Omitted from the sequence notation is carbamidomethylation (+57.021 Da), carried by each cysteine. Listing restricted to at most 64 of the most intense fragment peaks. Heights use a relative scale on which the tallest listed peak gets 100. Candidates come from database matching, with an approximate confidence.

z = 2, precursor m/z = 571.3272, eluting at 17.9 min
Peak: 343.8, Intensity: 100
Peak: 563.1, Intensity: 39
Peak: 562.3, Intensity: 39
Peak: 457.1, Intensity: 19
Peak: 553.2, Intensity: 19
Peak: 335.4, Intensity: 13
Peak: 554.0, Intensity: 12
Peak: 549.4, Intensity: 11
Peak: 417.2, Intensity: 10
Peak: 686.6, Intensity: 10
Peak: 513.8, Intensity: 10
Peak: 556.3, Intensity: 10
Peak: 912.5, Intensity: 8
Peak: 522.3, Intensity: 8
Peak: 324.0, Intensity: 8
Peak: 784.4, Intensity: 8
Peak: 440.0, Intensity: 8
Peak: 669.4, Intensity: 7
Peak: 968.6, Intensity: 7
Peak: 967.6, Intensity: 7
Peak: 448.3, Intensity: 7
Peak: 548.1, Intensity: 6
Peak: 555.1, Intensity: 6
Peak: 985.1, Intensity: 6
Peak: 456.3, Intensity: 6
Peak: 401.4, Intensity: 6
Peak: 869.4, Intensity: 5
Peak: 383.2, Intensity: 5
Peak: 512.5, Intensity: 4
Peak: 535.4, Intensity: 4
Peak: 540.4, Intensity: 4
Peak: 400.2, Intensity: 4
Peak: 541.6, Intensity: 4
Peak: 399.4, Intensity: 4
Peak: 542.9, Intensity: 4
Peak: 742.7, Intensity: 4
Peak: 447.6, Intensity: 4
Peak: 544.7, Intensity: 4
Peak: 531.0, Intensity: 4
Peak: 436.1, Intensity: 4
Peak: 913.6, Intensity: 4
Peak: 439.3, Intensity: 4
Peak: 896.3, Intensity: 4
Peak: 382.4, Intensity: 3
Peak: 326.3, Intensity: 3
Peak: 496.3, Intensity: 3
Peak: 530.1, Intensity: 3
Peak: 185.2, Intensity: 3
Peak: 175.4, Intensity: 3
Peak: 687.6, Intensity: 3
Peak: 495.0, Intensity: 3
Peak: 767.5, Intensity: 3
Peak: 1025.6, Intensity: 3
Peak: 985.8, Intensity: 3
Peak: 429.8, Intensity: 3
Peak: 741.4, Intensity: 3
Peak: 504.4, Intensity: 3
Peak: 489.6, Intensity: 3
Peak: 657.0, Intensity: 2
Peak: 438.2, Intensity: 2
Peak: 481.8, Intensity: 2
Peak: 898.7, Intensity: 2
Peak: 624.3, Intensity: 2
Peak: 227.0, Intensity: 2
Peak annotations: y5++ 343.8, parent-H2O++ 562.3, y3 417.2, y5 686.6, y4-NH3 556.3, y7-NH3 912.5, y6-NH3 784.4, y5-NH3 669.4, b8 967.6, b4 456.3, y3-NH3 400.2, y7-NH3 isotope 913.6, b4-NH3 439.3, a2 185.2, y5 isotope 687.6, y8-NH3 1025.6, b4-H2O 438.2
Leading candidate: VLQDLRQNR - fairly high
Theoretical neutral mass: 1140.6364 Da; Precursor error: +3.1 ppm; Backbone bonds with an ion: 3 of 8; Taxon: Trypanosoma brucei; Observed mass: 1140.640 Da; Order not fixed by the main ion series: V1-D4, L5-R6, Q7-N8

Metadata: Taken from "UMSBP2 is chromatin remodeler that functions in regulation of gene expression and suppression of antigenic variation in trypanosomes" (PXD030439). This one is from Trypanosoma brucei. Conditions of this sample: material: cell lysate; treatment: affinity pull-down with TbUMSBP2 bait; extract: high-salt eluate, SDS-PAGE gel band, tryptic digest. The enzyme used for digestion was trypsin. The fragmentation method was CID, and the measurements were made on LTQ Orbitrap. Expect fragment mass errors of up to 0.5 m/z.